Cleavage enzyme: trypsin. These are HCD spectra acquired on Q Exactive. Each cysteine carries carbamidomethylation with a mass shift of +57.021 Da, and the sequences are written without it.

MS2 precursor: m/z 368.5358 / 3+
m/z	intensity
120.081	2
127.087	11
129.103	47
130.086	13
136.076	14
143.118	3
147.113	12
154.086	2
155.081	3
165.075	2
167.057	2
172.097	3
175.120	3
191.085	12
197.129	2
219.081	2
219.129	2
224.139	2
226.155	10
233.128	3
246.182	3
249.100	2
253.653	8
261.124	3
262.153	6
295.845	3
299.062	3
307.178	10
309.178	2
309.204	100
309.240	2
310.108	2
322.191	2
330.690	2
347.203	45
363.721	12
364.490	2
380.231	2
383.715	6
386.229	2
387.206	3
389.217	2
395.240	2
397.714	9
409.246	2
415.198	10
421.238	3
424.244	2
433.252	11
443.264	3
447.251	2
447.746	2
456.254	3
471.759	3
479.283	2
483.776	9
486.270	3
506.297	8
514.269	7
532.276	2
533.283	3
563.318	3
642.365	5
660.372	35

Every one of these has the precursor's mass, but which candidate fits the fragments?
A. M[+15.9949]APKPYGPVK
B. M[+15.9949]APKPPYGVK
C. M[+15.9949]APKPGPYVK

C, sequence M[+15.9949]APKPGPYVK.

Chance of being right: 0.99
Identified fragments:
129.103	y1-H2O
130.086	y1-NH3
136.076	imm. Y
147.113	y1
155.081	b2-CH4SO
191.085	a2
219.081	b2
246.182	y2
253.653	y4++
295.845	y8+++
330.690	y6++
347.203	prec-CH4SO+++
380.231	b4-CH4SO
409.246	y3
415.198	int(PGPY)
443.264	y8++
506.297	y4
514.269	int(PGPYV)
563.318	y5
660.372	y6